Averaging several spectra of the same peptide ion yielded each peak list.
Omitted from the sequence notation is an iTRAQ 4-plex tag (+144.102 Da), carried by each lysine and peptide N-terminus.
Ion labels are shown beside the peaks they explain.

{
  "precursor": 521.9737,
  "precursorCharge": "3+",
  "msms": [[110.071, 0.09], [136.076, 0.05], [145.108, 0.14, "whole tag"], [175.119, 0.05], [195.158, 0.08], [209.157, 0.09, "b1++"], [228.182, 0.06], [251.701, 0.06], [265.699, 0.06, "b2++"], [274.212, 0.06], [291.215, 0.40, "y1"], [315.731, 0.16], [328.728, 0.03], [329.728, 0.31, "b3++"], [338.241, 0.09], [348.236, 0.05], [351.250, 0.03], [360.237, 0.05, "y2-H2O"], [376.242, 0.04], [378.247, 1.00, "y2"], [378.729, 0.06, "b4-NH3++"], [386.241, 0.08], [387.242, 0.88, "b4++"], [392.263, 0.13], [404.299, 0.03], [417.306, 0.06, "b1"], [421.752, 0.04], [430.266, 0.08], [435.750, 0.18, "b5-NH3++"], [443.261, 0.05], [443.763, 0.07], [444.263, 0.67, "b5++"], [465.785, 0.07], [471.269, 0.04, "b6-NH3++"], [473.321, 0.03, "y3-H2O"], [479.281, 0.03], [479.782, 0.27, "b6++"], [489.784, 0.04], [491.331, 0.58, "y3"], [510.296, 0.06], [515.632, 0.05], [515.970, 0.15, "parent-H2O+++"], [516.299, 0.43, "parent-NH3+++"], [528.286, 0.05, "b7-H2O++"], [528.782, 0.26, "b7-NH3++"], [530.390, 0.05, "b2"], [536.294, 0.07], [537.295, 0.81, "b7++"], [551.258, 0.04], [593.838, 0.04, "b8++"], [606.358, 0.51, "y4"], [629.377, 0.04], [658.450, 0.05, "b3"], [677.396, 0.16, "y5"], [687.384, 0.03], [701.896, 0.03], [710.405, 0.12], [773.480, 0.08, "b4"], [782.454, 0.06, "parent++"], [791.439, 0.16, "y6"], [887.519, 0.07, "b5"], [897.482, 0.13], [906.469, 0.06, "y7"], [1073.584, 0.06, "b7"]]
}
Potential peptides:
  KIQDNADISK: almost certain
PTMs: only the fixed ones | Formula: C59[13C]9H118N17[15N]3O21 | Monoisotopic mass: 1562.8993 Da | Intensity explained: 79% | Residues whose order the peaks leave open: none

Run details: The sample is from Plasmodium falciparum. Ion dissociation was performed by HCD.